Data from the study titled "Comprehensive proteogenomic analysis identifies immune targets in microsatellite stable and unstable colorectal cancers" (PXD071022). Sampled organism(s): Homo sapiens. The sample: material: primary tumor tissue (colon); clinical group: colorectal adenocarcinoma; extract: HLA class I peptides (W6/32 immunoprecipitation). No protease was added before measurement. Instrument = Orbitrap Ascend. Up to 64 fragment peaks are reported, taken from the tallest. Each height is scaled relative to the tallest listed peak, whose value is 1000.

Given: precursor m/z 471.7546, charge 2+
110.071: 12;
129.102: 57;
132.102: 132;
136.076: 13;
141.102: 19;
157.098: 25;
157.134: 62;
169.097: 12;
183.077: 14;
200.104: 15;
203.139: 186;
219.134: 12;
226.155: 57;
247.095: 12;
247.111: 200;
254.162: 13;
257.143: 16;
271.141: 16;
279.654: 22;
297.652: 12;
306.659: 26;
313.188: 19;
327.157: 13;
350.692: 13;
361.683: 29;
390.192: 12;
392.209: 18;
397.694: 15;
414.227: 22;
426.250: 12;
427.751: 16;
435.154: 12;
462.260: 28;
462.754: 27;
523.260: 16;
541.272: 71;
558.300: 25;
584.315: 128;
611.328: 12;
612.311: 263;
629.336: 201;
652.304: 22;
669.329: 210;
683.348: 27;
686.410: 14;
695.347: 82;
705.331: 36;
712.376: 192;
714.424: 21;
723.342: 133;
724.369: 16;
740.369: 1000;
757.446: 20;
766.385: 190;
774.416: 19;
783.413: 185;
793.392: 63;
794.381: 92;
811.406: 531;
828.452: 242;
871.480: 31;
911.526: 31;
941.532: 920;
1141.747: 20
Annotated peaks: 132.102 y1 | 141.102 a2 | 169.097 b2 | 200.104 internal AQ | 203.139 y2 | 254.162 internal PR | 271.141 b5^2 | 297.652 b6-H2O^2 | 306.659 b6^2 | 313.188 y3-H2O | 361.683 b7-H2O^2 | 397.694 b8-NH3^2 | 523.260 b5-H2O | 541.272 b5 | 584.315 a6 | 612.311 b6 | 669.329 internal PRESAQ | 712.376 a7 | 723.342 b7-NH3 | 740.369 b7 | 774.416 y7 | 783.413 a8 | 793.392 b8-H2O | 794.381 b8-NH3 | 811.406 b8
Call: APRESAQAI
Confidence: 0.99
PTMs: none
Formula: C39H67N13O14
Intensity explained: 57%
Protein match: Proliferation marker protein Ki-67 (MKI67, P46013)
Protein's organism: Homo sapiens
Measured neutral mass: 941.495 Da